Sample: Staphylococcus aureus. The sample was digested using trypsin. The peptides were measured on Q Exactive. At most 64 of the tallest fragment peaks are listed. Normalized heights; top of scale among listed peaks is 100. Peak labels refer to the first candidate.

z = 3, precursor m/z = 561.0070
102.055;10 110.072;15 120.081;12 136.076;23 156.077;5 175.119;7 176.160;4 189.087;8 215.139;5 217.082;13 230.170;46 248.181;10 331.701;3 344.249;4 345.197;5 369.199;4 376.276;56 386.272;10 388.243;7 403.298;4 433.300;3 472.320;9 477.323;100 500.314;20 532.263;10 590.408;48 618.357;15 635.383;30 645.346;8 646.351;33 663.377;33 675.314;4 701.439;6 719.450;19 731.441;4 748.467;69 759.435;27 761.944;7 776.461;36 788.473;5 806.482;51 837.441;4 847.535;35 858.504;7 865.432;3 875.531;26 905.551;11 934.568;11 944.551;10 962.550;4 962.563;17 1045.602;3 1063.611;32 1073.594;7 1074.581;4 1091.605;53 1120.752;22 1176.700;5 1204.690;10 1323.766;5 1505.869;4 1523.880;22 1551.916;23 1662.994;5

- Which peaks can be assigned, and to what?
  y1 376.28 | y2 477.32 | y3 590.41 | y4 719.45 | y5 806.48 | y6 905.55 | b1 386.27 | b2 500.31 | b3 663.38 | b4 776.46 | b5 875.53 | b6 962.56 | b7 1091.61 | b8 1204.69 | y4-H2O 701.44 | y5-H2O 788.47 | b3-NH3 646.35 | b4-NH3 759.44 | b5-NH3 858.50 | b6-H2O 944.55 | b7-H2O 1073.59 | b7-NH3 1074.58 | a2 472.32 | a3 635.38 | a4 748.47 | a5 847.54 | a6 934.57 | a7 1063.61 | a8 1176.70 | internal SE-CO 189.09 | internal LT 215.14 | internal SE 217.08 | imm E 102.06 | imm Y 136.08 | whole tag 230.17

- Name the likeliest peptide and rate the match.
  {"[TMT6plex]-RNYLVSELTK[TMT6plex]": 0.99}

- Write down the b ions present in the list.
  b1, b2, b3, b4, b5, b6, b7 and b8.

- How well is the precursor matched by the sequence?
  The error is +0.9 ppm, given a calculated m/z of 561.0065.